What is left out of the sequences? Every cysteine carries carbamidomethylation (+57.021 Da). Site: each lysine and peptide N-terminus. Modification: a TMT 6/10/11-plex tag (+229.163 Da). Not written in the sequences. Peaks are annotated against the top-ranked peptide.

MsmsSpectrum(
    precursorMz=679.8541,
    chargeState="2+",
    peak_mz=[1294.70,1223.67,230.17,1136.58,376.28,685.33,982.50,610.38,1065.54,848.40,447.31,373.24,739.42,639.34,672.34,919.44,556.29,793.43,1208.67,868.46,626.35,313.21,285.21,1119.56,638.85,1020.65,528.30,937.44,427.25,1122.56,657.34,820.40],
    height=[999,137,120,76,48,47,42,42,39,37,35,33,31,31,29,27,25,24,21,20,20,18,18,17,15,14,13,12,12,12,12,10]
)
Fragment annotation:
- 376.28: y1 +K
- 447.31: y2 +A
- 610.38: y3 +Y
- 739.42: y4 +E
- 868.46: y5 +E
- 982.50: y6 +N
- 427.25: b2-64
- 556.29: b3-64
- 685.33: b4-64
- 848.40: b5-64
- 919.44: b6-64
- 230.17: intact tag
Top candidate: M(+15.99)NEEYAK
Confidence in the match: 90%
PTMs: oxidation on M1 | Formula: C53[13C]8H97N11[15N]2O19S | Share of listed intensity explained: 24% | Cleavages seen: 6 of 6 | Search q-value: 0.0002 | Measured neutral mass: 1357.694 Da | Order not shown by the fragments: none

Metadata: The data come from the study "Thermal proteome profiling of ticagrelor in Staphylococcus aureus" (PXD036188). Sample: Staphylococcus aureus. Sample details: tmt mix: ticagrelor doses and temperatures (2D thermal proteome profiling). Peptides were produced with trypsin as the protease. Instrument for these spectra: Q Exactive.